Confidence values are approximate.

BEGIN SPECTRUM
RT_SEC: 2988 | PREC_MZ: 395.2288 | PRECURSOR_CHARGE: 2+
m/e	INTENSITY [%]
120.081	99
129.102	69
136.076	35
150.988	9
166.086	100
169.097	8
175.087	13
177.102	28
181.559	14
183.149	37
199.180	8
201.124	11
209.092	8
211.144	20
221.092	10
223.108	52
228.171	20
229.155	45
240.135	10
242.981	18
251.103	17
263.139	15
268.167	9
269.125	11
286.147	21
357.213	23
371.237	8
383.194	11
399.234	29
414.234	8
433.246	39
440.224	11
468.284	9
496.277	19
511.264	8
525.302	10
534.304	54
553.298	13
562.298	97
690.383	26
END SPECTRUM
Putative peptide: VKEGPLF 70%
Measured neutral mass: 788.443 Da
Marked peaks:
166.09 y1 +F
433.25 y4 +GPL
690.38 y6 +KE
228.17 b2 +VK
357.21 b3 +E
414.23 b4 +G
211.14 b2-NH3
268.17 internal-GPL
120.08 imm F

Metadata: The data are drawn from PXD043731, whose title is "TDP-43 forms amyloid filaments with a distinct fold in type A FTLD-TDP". The sample material stems from Homo sapiens. The sample was digested using chymotrypsin. Tandem mass spectra were obtained on Orbitrap Eclipse by means of HCD fragmentation.